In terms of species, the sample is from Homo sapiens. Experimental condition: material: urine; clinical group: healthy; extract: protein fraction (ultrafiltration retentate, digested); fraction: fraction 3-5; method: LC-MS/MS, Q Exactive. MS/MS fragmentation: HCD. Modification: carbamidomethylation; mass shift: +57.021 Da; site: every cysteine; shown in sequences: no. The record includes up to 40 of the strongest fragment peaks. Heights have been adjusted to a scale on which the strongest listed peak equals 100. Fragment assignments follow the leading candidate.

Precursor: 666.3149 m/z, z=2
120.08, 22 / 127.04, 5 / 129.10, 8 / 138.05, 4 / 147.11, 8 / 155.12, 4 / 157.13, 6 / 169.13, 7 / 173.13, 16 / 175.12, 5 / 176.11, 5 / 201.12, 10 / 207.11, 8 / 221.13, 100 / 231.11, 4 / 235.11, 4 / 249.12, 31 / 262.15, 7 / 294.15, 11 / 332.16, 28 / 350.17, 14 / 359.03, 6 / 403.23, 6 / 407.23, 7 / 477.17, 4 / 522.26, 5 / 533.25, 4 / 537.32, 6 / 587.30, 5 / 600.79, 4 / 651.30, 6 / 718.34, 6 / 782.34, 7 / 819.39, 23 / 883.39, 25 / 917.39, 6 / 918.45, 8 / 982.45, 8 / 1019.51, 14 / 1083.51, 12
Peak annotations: y1 = 147.11 | y2 = 294.15 | y3 = 407.23 | y4 = 522.26 | y5 = 651.30 | y6 = 782.34 | y7 = 883.39 | y8 = 982.45 | y9 = 1083.51 | b2 = 249.12 | b3 = 350.17 | y1-H2O = 129.10 | y5-CH4SO = 587.30 | y6-CH4SO = 718.34 | y7-CH4SO = 819.39 | y8-CH4SO = 918.45 | y9-CH4SO = 1019.51 | y9-H2O++ = 533.25 | b2-H2O = 231.11 | b3-H2O = 332.16 | a2 = 221.13 | int TV-CO = 173.13 | int TV = 201.12 | int TMED = 477.17 | Imm-F = 120.08
Possible sequences:
- TFTVTMEDLM(+15.99)K 99%
Molecular formula: C57H94N12O20S2; Theoretical neutral mass: 1330.6149 Da; Bond coverage: 9 of 10; Source protein: CMRF35-like molecule 1 (CD300LF, Q8TDQ1); Location: 90-100